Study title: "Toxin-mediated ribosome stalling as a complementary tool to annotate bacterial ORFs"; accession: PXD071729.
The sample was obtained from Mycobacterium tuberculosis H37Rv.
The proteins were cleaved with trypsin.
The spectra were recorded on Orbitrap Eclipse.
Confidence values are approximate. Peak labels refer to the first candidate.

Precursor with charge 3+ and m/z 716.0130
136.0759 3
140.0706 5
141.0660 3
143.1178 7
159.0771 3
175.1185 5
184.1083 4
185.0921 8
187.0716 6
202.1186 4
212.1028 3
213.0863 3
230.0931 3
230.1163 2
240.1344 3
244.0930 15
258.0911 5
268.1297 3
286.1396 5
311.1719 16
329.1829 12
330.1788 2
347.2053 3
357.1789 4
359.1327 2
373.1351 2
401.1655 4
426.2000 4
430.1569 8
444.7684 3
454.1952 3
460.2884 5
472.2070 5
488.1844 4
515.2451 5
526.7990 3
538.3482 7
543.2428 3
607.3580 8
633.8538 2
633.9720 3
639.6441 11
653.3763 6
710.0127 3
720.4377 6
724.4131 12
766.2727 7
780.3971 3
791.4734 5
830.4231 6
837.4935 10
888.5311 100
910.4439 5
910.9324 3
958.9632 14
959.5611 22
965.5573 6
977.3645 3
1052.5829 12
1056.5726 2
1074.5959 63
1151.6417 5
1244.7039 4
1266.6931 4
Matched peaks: 311.1719 = int. SQL-H2O, 958.9632 = y(16)(2+), 329.1829 = int. SQL, 1052.5829 = y(9), 724.4131 = y(6), 639.6441 = y(16)(3+), 837.4935 = y(7), 538.3482 = y(4), 766.2727 = int. PC[Carbamidomethyl]TEYD, 830.4231 = y(14)(2+), 965.5573 = y(8), 653.3763 = y(5), 175.1185 = y(1), 910.4439 = y(15)(2+), 1151.6417 = y(10), 488.1844 = int. PC[Carbamidomethyl]TE, 202.1186 = a(2), 1266.6931 = y(11), 212.1028 = b(2)-H2O, 977.3645 = b(8)-H2O, 526.7990 = y(9)(2+), 213.0863 = b(2)-NH3, 710.0127 = parent-H2O(3+), 136.0759 = immonium Y, 633.8538 = y(11)(2+), 230.1163 = b(2)
Rank 1: QTPC[Carbamidomethyl]TEYDVSQLADHLLR
Chance of being right: 0.99
Formula: C91H144N26O32S
Intensity explained: 33%
Backbone bonds with an ion: 12 of 17
Protein's organism: Mycobacterium tuberculosis
Neutral mass: 2145.017 Da
Likely also present: ADGIDAPALFLTAR (2+, m/z 715.89): 187.0716 = b(2), 244.0930 = b(3), 347.2053 = y(3), 357.1789 = b(4), 460.2884 = y(4), 472.2070 = b(5), 543.2428 = b(6), 607.3580 = y(5), 888.5311 = y(8), 1074.5959 = y(10), 1244.7039 = y(12)